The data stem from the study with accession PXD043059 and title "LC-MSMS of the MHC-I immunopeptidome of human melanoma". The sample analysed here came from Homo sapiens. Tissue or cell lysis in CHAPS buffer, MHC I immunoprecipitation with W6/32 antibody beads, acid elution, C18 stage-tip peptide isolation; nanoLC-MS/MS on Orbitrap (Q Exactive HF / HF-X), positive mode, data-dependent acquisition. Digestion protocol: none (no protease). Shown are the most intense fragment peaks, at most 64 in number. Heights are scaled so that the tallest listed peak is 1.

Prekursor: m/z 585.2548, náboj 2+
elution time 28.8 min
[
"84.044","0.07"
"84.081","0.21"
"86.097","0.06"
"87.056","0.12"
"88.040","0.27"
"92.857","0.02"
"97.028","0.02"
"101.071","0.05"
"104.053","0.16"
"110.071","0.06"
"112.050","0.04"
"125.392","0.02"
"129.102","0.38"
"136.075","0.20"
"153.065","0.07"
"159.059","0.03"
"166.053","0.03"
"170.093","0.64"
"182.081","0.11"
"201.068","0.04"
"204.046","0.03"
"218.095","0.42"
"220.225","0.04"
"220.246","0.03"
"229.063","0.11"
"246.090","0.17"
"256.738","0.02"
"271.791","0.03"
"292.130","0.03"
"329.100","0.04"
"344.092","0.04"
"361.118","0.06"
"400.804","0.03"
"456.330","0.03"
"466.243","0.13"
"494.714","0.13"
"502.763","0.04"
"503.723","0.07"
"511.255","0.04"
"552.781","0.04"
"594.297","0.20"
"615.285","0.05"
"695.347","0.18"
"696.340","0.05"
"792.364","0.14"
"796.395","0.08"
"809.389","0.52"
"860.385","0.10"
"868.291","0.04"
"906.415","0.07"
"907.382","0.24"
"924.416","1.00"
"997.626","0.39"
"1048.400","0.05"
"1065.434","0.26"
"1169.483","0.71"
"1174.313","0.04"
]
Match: NMDNTQRQY [99%]
Molecular formula: C46H72N16O18S; Monoisotopic mass: 1168.4931 Da; Bonds covered: 6 of 8; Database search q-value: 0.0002; Protein: Cohesin subunit SA-2 (STAG2, Q8N3U4); Precursor neutral mass: 1168.495 Da; Order not fixed by the main ion series: N1-M2, R7-Q8
What each peak is:
[
"84.044","0.07" Imm-Q-NH3
"84.081","0.21" unknown
"86.097","0.06" unknown
"87.056","0.12" a1
"88.040","0.27" Imm-D
"92.857","0.02" unknown
"97.028","0.02" unknown
"101.071","0.05" Imm-Q
"104.053","0.16" Imm-M
"110.071","0.06" unknown
"112.050","0.04" unknown
"125.392","0.02" unknown
"129.102","0.38" unknown
"136.075","0.20" Imm-Y
"153.065","0.07" unknown
"159.059","0.03" unknown
"166.053","0.03" unknown
"170.093","0.64" unknown
"182.081","0.11" y1
"201.068","0.04" unknown
"204.046","0.03" unknown
"218.095","0.42" a2
"220.225","0.04" unknown
"220.246","0.03" unknown
"229.063","0.11" b2-NH3
"246.090","0.17" b2
"256.738","0.02" unknown
"271.791","0.03" unknown
"292.130","0.03" y2-H2O
"329.100","0.04" unknown
"344.092","0.04" b3-NH3
"361.118","0.06" b3
"400.804","0.03" unknown
"456.330","0.03" unknown
"466.243","0.13" y3
"494.714","0.13" b8++
"502.763","0.04" unknown
"503.723","0.07" unknown
"511.255","0.04" unknown
"552.781","0.04" unknown
"594.297","0.20" y4
"615.285","0.05" unknown
"695.347","0.18" y5
"696.340","0.05" unknown
"792.364","0.14" y6-NH3
"796.395","0.08" unknown
"809.389","0.52" y6
"860.385","0.10" unknown
"868.291","0.04" unknown
"906.415","0.07" y7-H2O
"907.382","0.24" y7-NH3
"924.416","1.00" y7
"997.626","0.39" unknown
"1048.400","0.05" unknown
"1065.434","0.26" unknown
"1169.483","0.71" unknown
"1174.313","0.04" unknown
]